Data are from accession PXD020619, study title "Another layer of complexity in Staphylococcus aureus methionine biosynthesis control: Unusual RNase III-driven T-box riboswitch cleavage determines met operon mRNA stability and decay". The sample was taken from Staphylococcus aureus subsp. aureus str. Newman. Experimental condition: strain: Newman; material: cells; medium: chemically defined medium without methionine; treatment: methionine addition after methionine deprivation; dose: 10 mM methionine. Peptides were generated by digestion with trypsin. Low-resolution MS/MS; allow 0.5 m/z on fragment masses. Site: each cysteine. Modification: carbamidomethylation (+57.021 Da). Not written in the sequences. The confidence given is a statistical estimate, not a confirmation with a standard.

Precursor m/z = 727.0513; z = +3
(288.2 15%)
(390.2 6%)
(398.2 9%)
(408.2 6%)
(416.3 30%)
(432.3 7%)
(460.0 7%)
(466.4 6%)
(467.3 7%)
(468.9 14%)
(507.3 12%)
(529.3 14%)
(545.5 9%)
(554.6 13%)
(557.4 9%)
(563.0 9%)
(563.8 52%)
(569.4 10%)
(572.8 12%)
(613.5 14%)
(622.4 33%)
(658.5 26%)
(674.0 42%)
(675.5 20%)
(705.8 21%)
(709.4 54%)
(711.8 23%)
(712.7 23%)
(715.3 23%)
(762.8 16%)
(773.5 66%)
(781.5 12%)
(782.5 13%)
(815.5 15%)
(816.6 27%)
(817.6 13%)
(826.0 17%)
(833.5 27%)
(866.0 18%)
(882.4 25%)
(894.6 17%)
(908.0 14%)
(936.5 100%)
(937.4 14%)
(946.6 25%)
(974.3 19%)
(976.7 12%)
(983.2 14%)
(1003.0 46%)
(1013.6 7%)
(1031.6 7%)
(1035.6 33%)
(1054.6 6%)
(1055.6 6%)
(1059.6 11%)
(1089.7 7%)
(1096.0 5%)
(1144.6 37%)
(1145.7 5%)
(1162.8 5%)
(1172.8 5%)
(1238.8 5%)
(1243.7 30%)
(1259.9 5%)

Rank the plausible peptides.
TIAQNFGTPTIVYDELQIR - 99%

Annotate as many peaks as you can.
288.2 -> y2, 416.3 -> y3, 529.3 -> y4, 658.5 -> y5, 773.5 -> y6, 936.5 -> y7, 468.9 -> y7^2+, 1035.6 -> y8, 674.0 -> y11^2+, 983.2 -> y17^2+, 675.5 -> b6, 833.5 -> b8, 1031.6 -> b10, 1144.6 -> b11, 572.8 -> b11^2+, 1243.7 -> b12, 622.4 -> b12^2+, 826.0 -> b15^2+, 882.4 -> b16^2+, 946.6 -> b17^2+, 1003.0 -> b18^2+, 398.2 -> y3-H2O, 974.3 -> y17-H2O^2+, 815.5 -> b8-H2O, 1013.6 -> b10-H2O, 507.3 -> b10-H2O^2+, 563.8 -> b11-H2O^2+, 613.5 -> b12-H2O^2+, 937.4 -> y7 isotope, 1145.7 -> b11 isotope

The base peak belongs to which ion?
The peak at m/z 936.5 is assigned to y7, which represents the last 7 residues (YDELQIR), charge 1+.

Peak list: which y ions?
y2, y3, y4, y5, y6, y7, y8, y11 and y17.

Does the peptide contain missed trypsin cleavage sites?
No site was missed.

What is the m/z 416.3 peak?
At m/z 416.3 the ion is y3, which denotes the last 3 residues (QIR), charge 1+.